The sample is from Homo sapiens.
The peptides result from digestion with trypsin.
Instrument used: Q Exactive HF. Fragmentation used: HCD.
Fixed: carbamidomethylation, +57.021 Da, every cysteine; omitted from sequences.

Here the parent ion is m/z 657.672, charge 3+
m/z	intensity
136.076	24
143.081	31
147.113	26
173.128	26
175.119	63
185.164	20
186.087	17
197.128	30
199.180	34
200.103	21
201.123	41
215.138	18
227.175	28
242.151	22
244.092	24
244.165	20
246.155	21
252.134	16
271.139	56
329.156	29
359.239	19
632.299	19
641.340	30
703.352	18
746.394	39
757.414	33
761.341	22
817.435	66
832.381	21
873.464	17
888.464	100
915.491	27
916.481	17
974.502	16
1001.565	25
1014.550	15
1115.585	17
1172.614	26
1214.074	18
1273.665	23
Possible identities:
  AAQIANETGNLAASYHLAR - near certain
Modifications: none
Theoretical neutral mass: 1969.9970 Da
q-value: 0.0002
Species: Homo sapiens
Precursor neutral mass: 1969.994 Da
Peak identities:
136.076	24	imm Y
143.081	31	b2
147.113	26	none
173.128	26	none
175.119	63	y1
185.164	20	none
186.087	17	int. AN
197.128	30	none
199.180	34	none
200.103	21	int. AQ
201.123	41	none
215.138	18	none
227.175	28	none
242.151	22	int. QI
244.092	24	int. NE
244.165	20	none
246.155	21	y2
252.134	16	none
271.139	56	b3
329.156	29	none
359.239	19	y3
632.299	19	none
641.340	30	none
703.352	18	none
746.394	39	y6
757.414	33	none
761.341	22	none
817.435	66	y7
832.381	21	none
873.464	17	none
888.464	100	y8
915.491	27	none
916.481	17	none
974.502	16	none
1001.565	25	y9
1014.550	15	none
1115.585	17	y10
1172.614	26	y11
1214.074	18	none
1273.665	23	y12